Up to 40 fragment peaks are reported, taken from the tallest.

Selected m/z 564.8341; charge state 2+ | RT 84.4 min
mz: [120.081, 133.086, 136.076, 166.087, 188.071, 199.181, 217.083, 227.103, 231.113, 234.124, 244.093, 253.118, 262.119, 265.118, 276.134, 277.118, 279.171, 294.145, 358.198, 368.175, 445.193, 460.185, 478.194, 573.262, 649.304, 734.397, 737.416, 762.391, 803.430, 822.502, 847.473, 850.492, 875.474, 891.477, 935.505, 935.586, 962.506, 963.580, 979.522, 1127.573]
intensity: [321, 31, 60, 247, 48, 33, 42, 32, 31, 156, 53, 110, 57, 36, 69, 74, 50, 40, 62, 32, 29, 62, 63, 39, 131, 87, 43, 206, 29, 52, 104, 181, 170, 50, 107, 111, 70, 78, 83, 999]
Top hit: VMHKQLLLF
P(correct): 99%
Alternatives: none in contention
PTMs: none
Molecular formula: C54H89N13O11S
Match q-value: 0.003
Protein: Arfaptin-2 (ARFIP2, P53365)
Residues: 293-301
Protein's organism: Homo sapiens
Order not shown by the fragments: V1-M2, K4-L6
What each peak is:
| m/z | ion |
|---|---|
| 120.081 | imm. F |
| 166.087 | y1+ |
| 231.113 | b2+ |
| 279.171 | y2+ |
| 368.175 | b3+ |
| 737.416 | b6+ |
| 822.502 | a7+ |
| 850.492 | b7+ |
| 935.586 | a8+ |
| 963.580 | b8+ |

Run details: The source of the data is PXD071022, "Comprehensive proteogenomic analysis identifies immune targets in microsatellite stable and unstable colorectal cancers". Sample: Homo sapiens. The sample: material: primary tumor tissue (sigmoid colon); clinical group: colon adenocarcinoma; extract: HLA class I peptides (W6/32 immunoprecipitation). Prep note: protease digestion skipped. Measurements were performed with Orbitrap Ascend as the instrument.